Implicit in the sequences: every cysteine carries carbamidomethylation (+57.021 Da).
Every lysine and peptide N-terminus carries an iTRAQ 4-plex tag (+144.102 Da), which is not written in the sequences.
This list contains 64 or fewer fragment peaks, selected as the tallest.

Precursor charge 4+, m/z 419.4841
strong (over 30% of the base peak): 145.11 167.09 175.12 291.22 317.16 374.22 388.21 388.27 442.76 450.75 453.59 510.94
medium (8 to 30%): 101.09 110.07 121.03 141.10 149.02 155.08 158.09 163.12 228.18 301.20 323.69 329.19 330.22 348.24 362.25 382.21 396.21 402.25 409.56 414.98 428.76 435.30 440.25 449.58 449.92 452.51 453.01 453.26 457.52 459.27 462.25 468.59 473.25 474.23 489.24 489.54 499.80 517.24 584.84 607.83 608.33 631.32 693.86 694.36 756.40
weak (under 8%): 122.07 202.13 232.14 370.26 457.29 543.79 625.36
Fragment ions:
mz,ion
175.12,y1 +R
329.19,y3 +GP
301.20,y4²⁺ +K
450.75,y7²⁺ +P(ox)GE
543.79,y9²⁺ +GE
453.59,y10³⁺ +K
202.13,b1 +G
317.16,b2 +D
323.69,b4²⁺ +KG
388.21,b5²⁺ +E
473.25,b7²⁺ +P(ox)G
449.58,b9³⁺ +EK
468.59,b10³⁺ +G
158.09,y1-NH3
693.86,b10-NH3²⁺
414.98,parent-H2O⁴⁺
459.27,internal KGE
145.11,tag ion
449.92,b9³⁺ isotope
694.36,b10-NH3²⁺ isotope
Top hit: GDKGEP(ox)GEKGPR (prob. 70%)

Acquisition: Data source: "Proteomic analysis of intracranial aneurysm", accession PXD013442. The material is from Homo sapiens. Sample details: material: brain vessel tissue; groups in itraq mix: control and three intracranial aneurysm subgroups (pooled). Cleaved with trypsin. Measured on LTQ Orbitrap (HCD).